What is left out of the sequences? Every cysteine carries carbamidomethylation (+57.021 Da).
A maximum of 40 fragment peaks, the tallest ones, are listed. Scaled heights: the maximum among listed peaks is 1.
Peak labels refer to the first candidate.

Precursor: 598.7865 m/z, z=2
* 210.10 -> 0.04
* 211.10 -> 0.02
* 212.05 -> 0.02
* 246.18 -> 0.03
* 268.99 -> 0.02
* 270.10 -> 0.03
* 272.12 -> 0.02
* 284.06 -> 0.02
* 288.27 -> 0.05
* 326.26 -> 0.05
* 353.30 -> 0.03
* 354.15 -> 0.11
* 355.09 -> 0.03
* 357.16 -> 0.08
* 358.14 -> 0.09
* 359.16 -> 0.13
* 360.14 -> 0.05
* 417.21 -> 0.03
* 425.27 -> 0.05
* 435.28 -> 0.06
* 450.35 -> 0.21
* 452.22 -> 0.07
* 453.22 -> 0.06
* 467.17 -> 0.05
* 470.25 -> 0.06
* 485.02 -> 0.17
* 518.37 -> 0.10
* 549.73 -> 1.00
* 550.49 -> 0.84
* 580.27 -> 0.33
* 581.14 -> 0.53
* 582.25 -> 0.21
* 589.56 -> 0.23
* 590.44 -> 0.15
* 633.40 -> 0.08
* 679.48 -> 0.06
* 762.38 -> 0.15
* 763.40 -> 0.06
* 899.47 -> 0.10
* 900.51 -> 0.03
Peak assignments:
  518.37 y4
  633.40 y5 +D
  762.38 y6 +E
  899.47 y7 +H
  450.35 y7²⁺
  435.28 b4
  679.48 b6 +ED
  763.40 y6 13C
  900.51 y7 13C
Match: [+27.9949]-LGVHEDTQNR
Assignment confidence: 0.80
Other contenders: something else (confidence 0.20)

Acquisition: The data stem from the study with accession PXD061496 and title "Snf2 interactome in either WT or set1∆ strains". Sample: Saccharomyces cerevisiae. Sample conditions: material: Snf2-GFP affinity purification; extract: GFP nanobody pull-down, in-gel trypsin digest. The proteins underwent trypsin digestion. Analysis was carried out on Orbitrap Fusion. Expect fragment mass errors of up to 0.5 m/z.